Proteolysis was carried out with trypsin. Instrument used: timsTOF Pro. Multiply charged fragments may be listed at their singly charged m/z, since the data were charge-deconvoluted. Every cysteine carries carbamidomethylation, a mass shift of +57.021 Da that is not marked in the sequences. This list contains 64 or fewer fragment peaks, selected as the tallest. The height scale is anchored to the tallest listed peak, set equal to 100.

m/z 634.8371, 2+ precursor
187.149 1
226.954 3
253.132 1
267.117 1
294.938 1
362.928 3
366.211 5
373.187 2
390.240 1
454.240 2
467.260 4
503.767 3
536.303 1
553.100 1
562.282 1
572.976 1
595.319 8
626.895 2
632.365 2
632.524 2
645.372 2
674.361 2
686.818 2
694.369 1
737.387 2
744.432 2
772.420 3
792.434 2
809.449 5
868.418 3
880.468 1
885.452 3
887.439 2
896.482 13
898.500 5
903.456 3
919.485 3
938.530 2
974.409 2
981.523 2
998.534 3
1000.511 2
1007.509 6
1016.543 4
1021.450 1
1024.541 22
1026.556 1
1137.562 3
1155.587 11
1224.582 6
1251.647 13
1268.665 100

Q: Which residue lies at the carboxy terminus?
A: Residue: histidine (H).

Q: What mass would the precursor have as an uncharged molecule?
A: 1267.660 Da, where the mass equals 2 times (m/z − 1.00728).

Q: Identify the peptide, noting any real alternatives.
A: LMQSK(hib)QTIPH, strong

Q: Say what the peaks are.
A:
m/z 253.13: y2
m/z 366.21: y3
m/z 373.19: b3
m/z 467.26: y4
m/z 503.77: y8-18^2+
m/z 595.32: y5
m/z 674.36: b5
m/z 792.43: y6-17
m/z 809.45: y6
m/z 885.45: b7-18
m/z 896.48: y7
m/z 903.46: b7
m/z 998.53: b8-18
m/z 1007.51: y8-17
m/z 1016.54: b8
m/z 1024.54: y8
m/z 1137.56: y9-18
m/z 1155.59: y9
m/z 1268.67: p

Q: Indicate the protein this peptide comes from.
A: Dihydrolipoyllysine-residue acetyltransferase component of pyruvate dehydrogenase complex, mitochondrial (Dlat, Q8BMF4), residues 431 to 440.